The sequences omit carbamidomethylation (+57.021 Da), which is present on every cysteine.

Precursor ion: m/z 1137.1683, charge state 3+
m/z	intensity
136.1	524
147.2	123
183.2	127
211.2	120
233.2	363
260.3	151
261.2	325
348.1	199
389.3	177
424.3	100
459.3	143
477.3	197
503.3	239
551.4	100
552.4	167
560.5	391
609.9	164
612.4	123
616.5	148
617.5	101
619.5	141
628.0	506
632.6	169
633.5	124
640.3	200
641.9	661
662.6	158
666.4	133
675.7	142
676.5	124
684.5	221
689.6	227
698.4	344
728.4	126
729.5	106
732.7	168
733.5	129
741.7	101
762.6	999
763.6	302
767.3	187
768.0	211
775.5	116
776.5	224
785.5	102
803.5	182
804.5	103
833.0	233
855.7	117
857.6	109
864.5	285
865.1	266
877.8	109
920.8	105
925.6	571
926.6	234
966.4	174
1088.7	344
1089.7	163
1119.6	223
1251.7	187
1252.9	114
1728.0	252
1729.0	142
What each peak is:
y6 762.6
b11 2+ 641.9
y7 925.6
imm Y 136.1
b10 2+ 560.5
b12 2+ 698.4
y8 1088.7
y6 M+1 763.6
y13 2+ 864.5
y13 1728.0
y7 M+1 926.6
b15-H2O 2+ 833.0
b14-H2O 2+ 776.5
b10 1119.6
y9 1251.7
y3 389.3
y4 552.4
y8 M+1 1089.7
y2 260.3
y13 M+1 1729.0
b7 728.4
y1 147.2
y9 M+1 1252.9
b8 857.6
b14 2+ 785.5
b4 424.3
Top candidate: ASQHCGSEM(ox)DYLSSLPYSEYYYPIYEIK
Estimated confidence: 99%
Close rivals: n/a
Mods: oxidation on M9 | Theoretical neutral mass: 3408.4843 Da | Cleavages seen: 16 of 27 | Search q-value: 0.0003 | Measured neutral mass: 3408.483 Da | Peptide ends: one end was not made by the enzyme

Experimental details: Sample conditions: run type: standard; material: synthetic tryptic peptide pool. How were the spectra acquired? On Orbitrap Fusion ETD, using HCD. Low-resolution MS/MS; allow 0.5 m/z on fragment masses. The sample consists of synthetic peptides.